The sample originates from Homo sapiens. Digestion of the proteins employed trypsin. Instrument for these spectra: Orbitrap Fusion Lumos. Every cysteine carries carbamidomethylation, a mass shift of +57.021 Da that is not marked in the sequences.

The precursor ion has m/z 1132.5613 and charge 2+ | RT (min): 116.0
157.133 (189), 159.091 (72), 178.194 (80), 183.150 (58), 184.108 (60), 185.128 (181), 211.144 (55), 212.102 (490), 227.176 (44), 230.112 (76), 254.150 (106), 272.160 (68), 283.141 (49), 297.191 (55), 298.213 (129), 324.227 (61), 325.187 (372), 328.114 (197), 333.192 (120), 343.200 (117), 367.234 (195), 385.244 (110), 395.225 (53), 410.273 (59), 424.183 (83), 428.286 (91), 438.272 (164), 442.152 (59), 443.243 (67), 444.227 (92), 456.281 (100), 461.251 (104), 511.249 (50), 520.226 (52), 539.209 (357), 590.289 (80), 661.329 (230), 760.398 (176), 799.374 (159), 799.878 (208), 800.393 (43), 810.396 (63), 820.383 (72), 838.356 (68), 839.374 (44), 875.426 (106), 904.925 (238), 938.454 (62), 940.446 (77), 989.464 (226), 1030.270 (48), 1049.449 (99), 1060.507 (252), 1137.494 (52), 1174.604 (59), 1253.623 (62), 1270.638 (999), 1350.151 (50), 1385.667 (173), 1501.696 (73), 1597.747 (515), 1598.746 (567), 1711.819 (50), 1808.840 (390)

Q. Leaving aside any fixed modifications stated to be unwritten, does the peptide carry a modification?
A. No, nothing to report.

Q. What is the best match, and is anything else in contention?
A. ALLSAPNPDDPLANDVAEQWK [0.99]

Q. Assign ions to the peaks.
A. [(1270.638, "y11"), (1598.746, "y14 isotope"), (1597.747, "y14"), (212.102, "PN internal"), (1808.840, "y16"), (539.209, "PNPDD internal"), (1060.507, "y9"), (904.925, "y16(2+)"), (661.329, "y5"), (989.464, "y8"), (799.878, "y14(2+) isotope"), (328.114, "PDD internal"), (367.234, "b4-H2O"), (157.133, "a2"), (185.128, "b2"), (760.398, "y6"), (1385.667, "y12"), (438.272, "b5-H2O"), (799.374, "y14(2+)"), (298.213, "b3"), (333.192, "y2"), (385.244, "b4"), (254.150, "LSA-H2O internal"), (875.426, "y7"), (461.251, "y3"), (456.281, "b5"), (444.227, "y3-NH3"), (428.286, "a5"), (424.183, "PNPD internal"), (590.289, "y4"), (940.446, "y17(2+)"), (159.091, "immonium W"), (272.160, "LSA internal"), (443.243, "y3-H2O"), (1253.623, "y11-NH3"), (184.108, "PN-CO internal"), (442.152, "NPDD internal"), (183.150, "PL-CO internal"), (211.144, "PL internal"), (511.249, "PLAND internal"), (283.141, "APN internal"), (227.176, "LL internal")]

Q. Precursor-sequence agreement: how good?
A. The theoretical value, m/z 1132.5633, yields a relative error of -1.8 ppm.